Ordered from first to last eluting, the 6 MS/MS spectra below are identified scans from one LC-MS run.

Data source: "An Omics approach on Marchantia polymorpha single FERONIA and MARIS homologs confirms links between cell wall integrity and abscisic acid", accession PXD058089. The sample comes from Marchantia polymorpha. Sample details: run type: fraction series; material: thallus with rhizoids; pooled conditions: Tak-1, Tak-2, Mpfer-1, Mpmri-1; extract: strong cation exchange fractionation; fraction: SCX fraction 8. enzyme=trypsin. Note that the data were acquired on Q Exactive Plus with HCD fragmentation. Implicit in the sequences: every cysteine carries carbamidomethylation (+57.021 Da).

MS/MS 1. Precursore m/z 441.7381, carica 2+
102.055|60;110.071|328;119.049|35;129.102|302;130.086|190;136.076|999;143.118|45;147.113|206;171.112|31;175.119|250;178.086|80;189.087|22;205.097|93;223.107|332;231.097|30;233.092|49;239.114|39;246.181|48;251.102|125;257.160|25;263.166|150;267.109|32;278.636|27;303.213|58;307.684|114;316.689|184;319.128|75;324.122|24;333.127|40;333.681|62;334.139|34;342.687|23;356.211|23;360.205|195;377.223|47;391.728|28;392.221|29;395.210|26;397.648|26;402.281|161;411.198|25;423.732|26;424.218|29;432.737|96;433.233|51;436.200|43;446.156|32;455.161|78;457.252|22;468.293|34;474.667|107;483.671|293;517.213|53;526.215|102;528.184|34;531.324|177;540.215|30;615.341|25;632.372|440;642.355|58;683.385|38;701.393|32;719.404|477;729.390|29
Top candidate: YSTEVKR [0.99]
Formula: C38H63N11O13
Peak labels: 175.119 y1 | 303.213 y2 | 402.281 y3 | 531.324 y4 | 632.372 y5 | 316.689 y5^2 | 719.404 y6 | 360.205 y6^2 | 251.102 b2 | 257.160 y4-H2O^2 | 615.341 y5-NH3 | 307.684 y5-H2O^2 | 701.393 y6-H2O | 233.092 b2-H2O | 334.139 b3-H2O | 223.107 a2 | 189.087 internal-ST | 231.097 internal-TE | 102.055 Imm-E | 136.076 Imm-Y

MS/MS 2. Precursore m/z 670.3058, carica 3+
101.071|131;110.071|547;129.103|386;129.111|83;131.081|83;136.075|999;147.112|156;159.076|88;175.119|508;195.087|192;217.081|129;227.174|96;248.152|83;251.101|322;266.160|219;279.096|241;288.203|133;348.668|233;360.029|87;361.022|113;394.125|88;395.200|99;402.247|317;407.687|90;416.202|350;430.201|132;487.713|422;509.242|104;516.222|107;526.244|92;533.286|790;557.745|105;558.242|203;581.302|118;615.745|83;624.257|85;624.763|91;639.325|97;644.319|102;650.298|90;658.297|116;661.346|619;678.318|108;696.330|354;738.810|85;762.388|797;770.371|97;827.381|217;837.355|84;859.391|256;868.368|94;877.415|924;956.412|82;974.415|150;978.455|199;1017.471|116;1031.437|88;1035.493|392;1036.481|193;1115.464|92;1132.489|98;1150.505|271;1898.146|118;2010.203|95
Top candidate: HKESVDYDGTDTQMNIR [0.99]
Formula: C82H129N25O32S
Peak labels: 175.119 y1 | 288.203 y2 | 402.247 y3 | 533.286 y4 | 661.346 y5 | 762.388 y6 | 877.415 y7 | 978.455 y8 | 1035.493 y9 | 1150.505 y10 | 266.160 b2 | 395.200 b3 | 581.302 b5 | 696.330 b6 | 348.668 b6^2 | 859.391 b7 | 430.201 b7^2 | 974.415 b8 | 487.713 b8^2 | 1031.437 b9 | 516.222 b9^2 | 1132.489 b10 | 624.257 b11^2 | 738.810 b13^2 | 644.319 y5-NH3 | 1017.471 y9-H2O | 509.242 y9-H2O^2 | 248.152 b2-H2O | 678.318 b6-H2O | 956.412 b8-H2O | 1115.464 b10-NH3 | 557.745 b10-H2O^2 | 558.242 b10-NH3^2 | 615.745 b11-NH3^2 | 131.081 internal-GT-CO | 159.076 internal-GT | 217.081 internal-ES | 251.101 internal-DY-CO | 279.096 internal-DY | 394.125 internal-DYD | 101.071 Imm-Q | 110.071 Imm-H | 136.075 Imm-Y | 624.763 b11^2 iso1

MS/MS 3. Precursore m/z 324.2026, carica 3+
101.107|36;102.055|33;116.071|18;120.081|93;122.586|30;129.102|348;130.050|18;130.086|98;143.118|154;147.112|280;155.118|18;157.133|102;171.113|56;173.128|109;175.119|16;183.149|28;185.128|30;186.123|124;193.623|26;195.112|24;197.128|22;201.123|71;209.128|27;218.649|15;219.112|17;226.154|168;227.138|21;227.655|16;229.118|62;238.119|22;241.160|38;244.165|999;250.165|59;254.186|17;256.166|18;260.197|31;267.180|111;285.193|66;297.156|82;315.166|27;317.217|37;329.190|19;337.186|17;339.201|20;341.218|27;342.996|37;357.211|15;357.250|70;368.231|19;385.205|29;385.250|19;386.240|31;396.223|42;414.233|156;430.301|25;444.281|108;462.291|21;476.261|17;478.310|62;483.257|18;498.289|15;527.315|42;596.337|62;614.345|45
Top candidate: GKVELSIPK [0.99]
Formula: C44H79N11O13
Peak labels: 147.112 y1 | 244.165 y2 | 122.586 y2^2 | 357.250 y3 | 444.281 y4 | 186.123 b2 | 285.193 b3 | 414.233 b4 | 527.315 b5 | 614.345 b6 | 129.102 y1-H2O | 130.086 y1-NH3 | 226.154 y2-H2O | 227.138 y2-NH3 | 267.180 b3-H2O | 396.223 b4-H2O | 596.337 b6-H2O | 386.240 a4 | 173.128 internal-LS-CO | 201.123 internal-LS | 229.118 internal-VE | 339.201 internal-KVE-H2O | 357.211 internal-KVE | 101.107 Imm-K | 102.055 Imm-E

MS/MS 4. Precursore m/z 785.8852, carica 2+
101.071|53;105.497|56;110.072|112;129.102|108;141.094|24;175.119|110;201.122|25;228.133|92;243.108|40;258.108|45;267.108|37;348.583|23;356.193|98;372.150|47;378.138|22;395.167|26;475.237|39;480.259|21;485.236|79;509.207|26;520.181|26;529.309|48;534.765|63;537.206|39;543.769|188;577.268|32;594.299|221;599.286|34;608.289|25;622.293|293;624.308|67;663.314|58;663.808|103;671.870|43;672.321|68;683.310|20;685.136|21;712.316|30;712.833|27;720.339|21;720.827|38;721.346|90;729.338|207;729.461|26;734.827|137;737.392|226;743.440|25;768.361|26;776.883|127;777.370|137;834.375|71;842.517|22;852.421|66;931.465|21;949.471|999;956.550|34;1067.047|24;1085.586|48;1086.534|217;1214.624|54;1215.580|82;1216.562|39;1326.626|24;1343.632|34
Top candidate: INQEHPDLGSGTFR [0.99]
Formula: C67H103N21O23
Peak labels: 175.119 y1 | 480.259 y4 | 624.308 y6 | 737.392 y7 | 852.421 y8 | 949.471 y9 | 475.237 y9^2 | 1086.534 y10 | 543.769 y10^2 | 1215.580 y11 | 608.289 y11^2 | 1343.632 y12 | 672.321 y12^2 | 729.338 y13^2 | 228.133 b2 | 356.193 b3 | 485.236 b4 | 622.293 b5 | 834.375 b7 | 931.465 y9-H2O | 534.765 y10-H2O^2 | 599.286 y11-H2O^2 | 1326.626 y12-NH3 | 663.314 y12-H2O^2 | 663.808 y12-NH3^2 | 720.339 y13-H2O^2 | 720.827 y13-NH3^2 | 594.299 a5 | 776.883 prec-H2O^2 | 777.370 prec-NH3^2 | 243.108 internal-NQ | 258.108 internal-QE | 267.108 internal-EH | 372.150 internal-NQE | 395.167 internal-QEH | 509.207 internal-NQEH | 101.071 Imm-Q | 110.072 Imm-H

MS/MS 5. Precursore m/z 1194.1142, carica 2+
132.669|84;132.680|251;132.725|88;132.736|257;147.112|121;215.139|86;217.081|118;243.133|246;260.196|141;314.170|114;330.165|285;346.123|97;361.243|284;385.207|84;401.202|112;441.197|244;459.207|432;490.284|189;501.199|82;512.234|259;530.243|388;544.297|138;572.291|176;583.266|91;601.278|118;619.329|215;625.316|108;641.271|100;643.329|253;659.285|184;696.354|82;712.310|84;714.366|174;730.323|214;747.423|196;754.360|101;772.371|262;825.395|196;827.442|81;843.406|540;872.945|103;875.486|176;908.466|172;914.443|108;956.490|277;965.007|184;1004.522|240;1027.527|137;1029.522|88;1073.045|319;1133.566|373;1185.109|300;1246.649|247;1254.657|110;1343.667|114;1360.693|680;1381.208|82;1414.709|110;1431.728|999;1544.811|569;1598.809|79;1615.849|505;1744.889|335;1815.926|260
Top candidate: IESELAEALANLEEQKEETLK [0.99]
Formula: C102H171N25O40
Peak labels: 147.112 y1 | 260.196 y2 | 361.243 y3 | 490.284 y4 | 619.329 y5 | 747.423 y6 | 875.486 y7 | 1004.522 y8 | 1133.566 y9 | 1246.649 y10 | 1360.693 y11 | 1431.728 y12 | 1544.811 y13 | 1615.849 y14 | 1744.889 y15 | 872.945 y15^2 | 1815.926 y16 | 908.466 y16^2 | 965.007 y17^2 | 1029.522 y18^2 | 1073.045 y19^2 | 243.133 b2 | 330.165 b3 | 459.207 b4 | 572.291 b5 | 643.329 b6 | 772.371 b7 | 843.406 b8 | 956.490 b9 | 1027.527 b10 | 1254.657 b12 | 1343.667 y11-NH3 | 1414.709 y12-NH3 | 1598.809 y14-NH3 | 441.197 b4-H2O | 625.316 b6-H2O | 754.360 b7-H2O | 825.395 b8-H2O | 215.139 a2 | 544.297 a5 | 1185.109 prec-H2O^2 | 217.081 internal-ES | 314.170 internal-ELA | 346.123 internal-ESE | 385.207 internal-LAEA | 401.202 internal-SELA

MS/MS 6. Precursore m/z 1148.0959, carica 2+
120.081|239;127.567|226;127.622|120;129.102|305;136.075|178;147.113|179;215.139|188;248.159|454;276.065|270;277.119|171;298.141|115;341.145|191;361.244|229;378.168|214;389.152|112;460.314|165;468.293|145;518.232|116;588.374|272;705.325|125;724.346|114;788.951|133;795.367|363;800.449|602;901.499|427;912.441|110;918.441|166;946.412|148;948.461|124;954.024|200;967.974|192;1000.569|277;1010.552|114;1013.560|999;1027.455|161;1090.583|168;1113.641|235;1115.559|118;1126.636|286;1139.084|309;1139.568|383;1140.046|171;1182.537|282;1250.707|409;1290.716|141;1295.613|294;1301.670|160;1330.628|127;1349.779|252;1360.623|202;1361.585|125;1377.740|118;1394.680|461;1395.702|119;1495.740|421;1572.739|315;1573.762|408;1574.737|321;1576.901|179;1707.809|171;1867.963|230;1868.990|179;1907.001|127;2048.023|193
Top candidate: DCISGWGGIVHIVTPDQVITK [0.99]
Formula: C102H163N27O31S
Peak labels: 147.113 y1 | 248.159 y2 | 361.244 y3 | 460.314 y4 | 588.374 y5 | 800.449 y7 | 901.499 y8 | 1000.569 y9 | 1113.641 y10 | 1250.707 y11 | 1349.779 y12 | 1576.901 y15 | 788.951 y15^2 | 954.024 y18^2 | 1010.552 y19^2 | 1090.583 y20^2 | 276.065 b2 | 389.152 b3 | 946.412 b9 | 1182.537 b11 | 1295.613 b12 | 1394.680 b13 | 1495.740 b14 | 1707.809 b16 | 918.441 b17^2 | 967.974 b18^2 | 2048.023 b19 | 129.102 y1-H2O | 1027.455 b10-H2O | 1139.084 prec-H2O^2 | 1139.568 prec-NH3^2 | 215.139 internal-IT | 341.145 internal-PDQ